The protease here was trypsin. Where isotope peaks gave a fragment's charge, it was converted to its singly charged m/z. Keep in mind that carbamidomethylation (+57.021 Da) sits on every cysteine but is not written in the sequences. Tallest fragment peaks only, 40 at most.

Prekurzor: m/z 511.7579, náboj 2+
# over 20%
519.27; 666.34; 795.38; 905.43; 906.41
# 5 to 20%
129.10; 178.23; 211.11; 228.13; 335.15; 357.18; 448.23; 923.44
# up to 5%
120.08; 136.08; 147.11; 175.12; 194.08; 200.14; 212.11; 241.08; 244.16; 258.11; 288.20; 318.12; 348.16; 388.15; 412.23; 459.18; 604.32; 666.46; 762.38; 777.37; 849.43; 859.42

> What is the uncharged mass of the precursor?
The value is 1021.501 Da, the product of (m/z − 1.00728) and 2.

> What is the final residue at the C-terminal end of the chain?
Arginine, i.e. R.

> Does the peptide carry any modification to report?
No.

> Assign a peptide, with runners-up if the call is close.
VQEFAICR (prob. 99%)

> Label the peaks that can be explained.
120.08 immonium F
175.12 y1
200.14 a2
211.11 b2-NH3
228.13 b2
258.11 int(QE)
318.12 y2-NH3
335.15 y2
348.16 int(EFA)
357.18 b3
448.23 y3
519.27 y4
666.34 y5
777.37 y6-H2O
795.38 y6
905.43 y7-H2O
906.41 y7-NH3
923.44 y7